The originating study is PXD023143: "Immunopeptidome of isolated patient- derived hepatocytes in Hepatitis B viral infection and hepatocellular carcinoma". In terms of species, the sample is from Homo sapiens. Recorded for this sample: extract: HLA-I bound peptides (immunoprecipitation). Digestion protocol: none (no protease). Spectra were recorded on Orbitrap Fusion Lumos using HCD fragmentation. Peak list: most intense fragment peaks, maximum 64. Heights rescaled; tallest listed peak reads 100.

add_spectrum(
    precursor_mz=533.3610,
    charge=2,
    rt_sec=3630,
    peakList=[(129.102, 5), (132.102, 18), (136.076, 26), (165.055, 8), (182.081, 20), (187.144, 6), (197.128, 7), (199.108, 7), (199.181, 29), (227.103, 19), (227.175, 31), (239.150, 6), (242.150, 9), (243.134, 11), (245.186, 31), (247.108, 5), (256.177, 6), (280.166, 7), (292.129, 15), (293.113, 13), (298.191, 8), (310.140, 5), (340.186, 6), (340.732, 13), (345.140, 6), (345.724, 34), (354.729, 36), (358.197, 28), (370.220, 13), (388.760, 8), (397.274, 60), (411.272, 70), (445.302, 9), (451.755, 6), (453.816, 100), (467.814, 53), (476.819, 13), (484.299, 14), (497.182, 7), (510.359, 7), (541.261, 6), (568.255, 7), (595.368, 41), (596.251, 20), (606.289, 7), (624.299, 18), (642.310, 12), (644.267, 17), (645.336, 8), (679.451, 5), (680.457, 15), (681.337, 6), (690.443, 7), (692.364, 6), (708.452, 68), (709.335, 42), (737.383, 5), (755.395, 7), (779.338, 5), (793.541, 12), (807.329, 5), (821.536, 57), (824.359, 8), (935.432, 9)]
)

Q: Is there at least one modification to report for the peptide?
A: Negative.

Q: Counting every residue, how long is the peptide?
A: Residue count: 9.

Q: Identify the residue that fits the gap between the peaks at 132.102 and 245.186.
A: With a residue mass of 113.084, leucine or isoleucine (L/I) matches the gap of 113.084.

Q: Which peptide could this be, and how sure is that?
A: VRNPKILLL
Conf.: good
Not ruled out: VRNPKILIL (speculative)

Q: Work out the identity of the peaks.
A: 411.272 b7^2; 708.452 b6; 821.536 b7; 467.814 b8^2; 595.368 b5; 354.729 b6^2; 345.724 b6-H2O^2; 245.186 y2; 227.175 y2-H2O; 132.102 y1; 680.457 a6; 370.220 b3; 793.541 a7; 298.191 b5^2; 690.443 b6-H2O; 256.177 b2; 239.150 b2-NH3
Likely also present: QTDPVTLQY, 2+, precursor 532.77. Ions: 182.081 y1; 310.140 y2; 345.140 b3; 541.261 b5; 642.310 b6; 755.395 b7